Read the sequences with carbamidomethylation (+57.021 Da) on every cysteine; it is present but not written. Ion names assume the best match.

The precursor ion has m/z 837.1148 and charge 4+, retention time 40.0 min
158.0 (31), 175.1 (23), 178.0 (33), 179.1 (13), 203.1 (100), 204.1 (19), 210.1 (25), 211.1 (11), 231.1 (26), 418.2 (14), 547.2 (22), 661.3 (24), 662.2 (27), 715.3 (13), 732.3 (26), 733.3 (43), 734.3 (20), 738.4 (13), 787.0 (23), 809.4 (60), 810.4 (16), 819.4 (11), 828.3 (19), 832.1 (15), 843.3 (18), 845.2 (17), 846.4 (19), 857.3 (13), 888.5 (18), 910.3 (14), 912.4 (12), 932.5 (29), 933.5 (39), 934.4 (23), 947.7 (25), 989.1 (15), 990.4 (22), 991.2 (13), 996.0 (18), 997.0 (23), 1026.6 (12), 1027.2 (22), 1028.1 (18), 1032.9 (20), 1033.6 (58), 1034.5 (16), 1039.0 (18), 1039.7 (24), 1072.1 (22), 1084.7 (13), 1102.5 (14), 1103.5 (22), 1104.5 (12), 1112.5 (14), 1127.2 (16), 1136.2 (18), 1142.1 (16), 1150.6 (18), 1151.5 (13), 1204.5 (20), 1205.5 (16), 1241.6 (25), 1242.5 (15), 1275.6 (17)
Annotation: y1 at 175.1, y3 at 418.2, y4 at 547.2, y5 at 662.2, y6 at 733.3, y7 at 846.4, y8 at 933.5, y10 at 1103.5, y11 at 1204.5, y12 at 1275.6, y14²⁺ at 787.0, y15²⁺ at 843.3, b2 at 231.1, b19²⁺ at 1150.6, y1-NH3 at 158.0, y6-H2O at 715.3, y19-H2O²⁺ at 1084.7, b21-H2O²⁺ at 1241.6, a2 at 203.1, y6 isotope at 734.3, y8 isotope at 934.4, y10 isotope at 1104.5
Match: MVQEQCCHSQ[Deamidated]LEELHCATGISLAN[Deamidated]EQDR 0.35; or MVQEQ[Deamidated]CCHSQLEELHCATGISLAN[Deamidated]EQDR 0.30; or MVQ[Deamidated]EQCCHSQLEELHCATGISLAN[Deamidated]EQDR 0.25
From protein: Fibulin-1 (FBLN1, P23142)

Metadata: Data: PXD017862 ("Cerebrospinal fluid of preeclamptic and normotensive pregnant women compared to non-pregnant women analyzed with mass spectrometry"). Material from Homo sapiens was analysed. The sample: material: cerebrospinal fluid. Protease: trypsin. The fragmentation method was HCD, and the measurements were made on Orbitrap Fusion Lumos. The fragment scans are low resolution (about ±0.5 m/z).